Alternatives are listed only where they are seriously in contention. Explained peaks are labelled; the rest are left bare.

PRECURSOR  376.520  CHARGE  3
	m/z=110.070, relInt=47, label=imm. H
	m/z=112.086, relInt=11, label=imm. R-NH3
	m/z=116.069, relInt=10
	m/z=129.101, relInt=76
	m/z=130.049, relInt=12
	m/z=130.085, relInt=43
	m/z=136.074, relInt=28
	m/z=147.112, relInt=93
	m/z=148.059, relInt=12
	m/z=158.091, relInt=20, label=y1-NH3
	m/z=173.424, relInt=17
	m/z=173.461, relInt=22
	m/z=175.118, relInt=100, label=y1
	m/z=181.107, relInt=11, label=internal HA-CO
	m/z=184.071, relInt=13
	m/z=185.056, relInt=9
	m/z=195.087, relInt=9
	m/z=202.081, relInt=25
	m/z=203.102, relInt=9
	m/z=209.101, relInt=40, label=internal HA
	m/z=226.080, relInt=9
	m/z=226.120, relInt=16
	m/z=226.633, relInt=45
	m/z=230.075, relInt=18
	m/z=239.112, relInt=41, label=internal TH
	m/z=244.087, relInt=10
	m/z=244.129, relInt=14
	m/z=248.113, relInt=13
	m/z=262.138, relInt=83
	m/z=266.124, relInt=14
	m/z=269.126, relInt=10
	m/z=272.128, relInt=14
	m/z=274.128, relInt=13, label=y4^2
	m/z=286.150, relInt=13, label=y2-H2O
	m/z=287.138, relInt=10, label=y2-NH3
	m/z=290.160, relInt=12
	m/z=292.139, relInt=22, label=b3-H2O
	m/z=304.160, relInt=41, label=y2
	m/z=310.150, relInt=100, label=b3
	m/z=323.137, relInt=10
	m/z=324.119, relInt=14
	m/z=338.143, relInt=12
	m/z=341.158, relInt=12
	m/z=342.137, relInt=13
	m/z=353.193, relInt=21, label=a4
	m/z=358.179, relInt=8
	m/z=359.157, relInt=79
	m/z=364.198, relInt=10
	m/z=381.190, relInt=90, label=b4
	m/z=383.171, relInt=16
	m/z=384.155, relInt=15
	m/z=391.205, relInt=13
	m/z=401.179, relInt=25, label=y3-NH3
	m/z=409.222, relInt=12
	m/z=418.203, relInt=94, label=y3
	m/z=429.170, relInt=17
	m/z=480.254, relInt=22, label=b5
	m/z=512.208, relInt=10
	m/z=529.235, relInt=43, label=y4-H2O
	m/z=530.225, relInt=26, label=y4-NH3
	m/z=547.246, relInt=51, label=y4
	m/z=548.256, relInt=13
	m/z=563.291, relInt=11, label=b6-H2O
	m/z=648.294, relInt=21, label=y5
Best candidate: ATHAVTENER 99%
Modified residues: none
Calculated mass: 1126.5367 Da
Matched intensity: 49%
Backbone bonds with an ion: 7 of 9
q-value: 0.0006
Species: Fusobacterium nucleatum
Measured neutral mass: 1126.538 Da
Residues whose order the peaks leave open: A1-H3

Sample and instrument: Source species: Fusobacterium nucleatum subsp. nucleatum ATCC 23726. Experimental condition: strain: ATCC 23726. Protein cleavage by trypsin. The fragmentation method was HCD, and the measurements were made on Orbitrap Fusion.